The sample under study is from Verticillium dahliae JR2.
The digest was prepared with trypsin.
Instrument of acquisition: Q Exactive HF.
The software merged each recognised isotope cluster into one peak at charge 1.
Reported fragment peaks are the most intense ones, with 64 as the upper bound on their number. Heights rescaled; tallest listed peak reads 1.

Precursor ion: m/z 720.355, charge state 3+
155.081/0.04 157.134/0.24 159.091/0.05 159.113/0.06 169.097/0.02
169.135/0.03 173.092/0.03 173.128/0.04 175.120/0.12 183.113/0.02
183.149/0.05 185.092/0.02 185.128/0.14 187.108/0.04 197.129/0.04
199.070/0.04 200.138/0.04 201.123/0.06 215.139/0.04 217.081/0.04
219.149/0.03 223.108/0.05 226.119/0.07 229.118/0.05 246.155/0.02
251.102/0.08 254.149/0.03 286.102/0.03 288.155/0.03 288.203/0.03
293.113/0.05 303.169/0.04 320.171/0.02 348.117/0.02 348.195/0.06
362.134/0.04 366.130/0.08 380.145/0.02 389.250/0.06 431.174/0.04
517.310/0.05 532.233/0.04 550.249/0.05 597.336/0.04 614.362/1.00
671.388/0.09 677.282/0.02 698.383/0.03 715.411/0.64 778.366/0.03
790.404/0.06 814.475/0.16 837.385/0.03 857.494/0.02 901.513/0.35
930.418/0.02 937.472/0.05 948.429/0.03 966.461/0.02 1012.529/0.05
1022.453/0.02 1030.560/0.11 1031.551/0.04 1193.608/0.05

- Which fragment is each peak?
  [(175.120, "y1+"), (288.203, "y2+"), (389.250, "y3+"), (517.310, "y4+"), (614.362, "y5+"), (715.411, "y6+"), (814.475, "y7+"), (901.513, "y8+"), (1030.560, "y9+"), (1193.608, "y10+"), (185.128, "b2+"), (348.195, "b3+"), (550.249, "b5+"), (778.366, "b7+"), (597.336, "y5-NH3+"), (698.383, "y6-NH3+"), (1012.529, "y9-H2O+"), (532.233, "b5-H2O+"), (948.429, "b9-H2O+"), (157.134, "a2+"), (159.113, "int(SV-CO)"), (169.097, "int(SV-H2O)"), (173.128, "int(VT-CO)"), (183.113, "int(VT-H2O)"), (187.108, "int(SV)"), (197.129, "int(TL-H2O)"), (199.070, "int(DT-H2O)"), (201.123, "int(VT)"), (215.139, "int(TL)"), (217.081, "int(DT)"), (223.108, "int(YS-CO)"), (226.119, "int(PQ)"), (229.118, "int(DL)"), (251.102, "int(YS)"), (288.155, "int(SVT)"), (293.113, "int(YE)"), (348.117, "int(YSD-H2O)"), (362.134, "int(SYE-H2O)"), (366.130, "int(YSD)"), (380.145, "int(SYE)")]

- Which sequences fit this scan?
  ALYSDLDTSYESVTPQTLR
Match confidence: 0.99
Alternatives: none

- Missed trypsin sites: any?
  No.

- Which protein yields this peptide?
  Clustered mitochondria protein homolog (CLU1, A0A444RVN0), residues 818 to 836.

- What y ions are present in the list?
  y1, y2, y3, y4, y5, y6, y7, y8, y9 and y10.